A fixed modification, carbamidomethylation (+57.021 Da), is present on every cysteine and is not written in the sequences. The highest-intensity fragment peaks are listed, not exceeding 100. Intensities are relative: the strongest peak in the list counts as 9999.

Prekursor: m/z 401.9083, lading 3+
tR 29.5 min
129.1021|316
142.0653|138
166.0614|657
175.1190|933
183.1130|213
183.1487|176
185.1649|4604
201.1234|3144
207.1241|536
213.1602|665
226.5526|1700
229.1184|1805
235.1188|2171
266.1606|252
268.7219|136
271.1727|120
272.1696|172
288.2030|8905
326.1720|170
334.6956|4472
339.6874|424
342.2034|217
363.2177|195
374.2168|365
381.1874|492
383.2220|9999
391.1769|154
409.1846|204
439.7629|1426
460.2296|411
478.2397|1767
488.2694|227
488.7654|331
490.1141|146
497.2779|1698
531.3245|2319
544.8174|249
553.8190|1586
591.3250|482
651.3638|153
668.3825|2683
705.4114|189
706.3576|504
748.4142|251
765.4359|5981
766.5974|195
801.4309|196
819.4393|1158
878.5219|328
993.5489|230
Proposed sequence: SITVSALPFLR
ID confidence: 0.90
Share of listed intensity explained: 36%
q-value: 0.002
Measured neutral mass: 1202.703 Da
Stretches of unproven order: S1-I2, T3-S5, A6-F9
Fragment assignments: y1 at 175.1190, y2 at 288.2030, b2 at 201.1234, b5 at 488.2694, y2-NH3 at 271.1727, b2-H2O at 183.1130, b4-H2O at 383.2220
Probable second peptide in the scan: VLDLPHKDLR (3+, m/z 402.57): b2 at 213.1602, y4 at 531.3245, y5 at 668.3825, y6 at 765.4359, y7 at 878.5219, y8 at 993.5489

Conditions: The protein sample was treated with trypsin for digestion. Run on Orbitrap Exploris 480.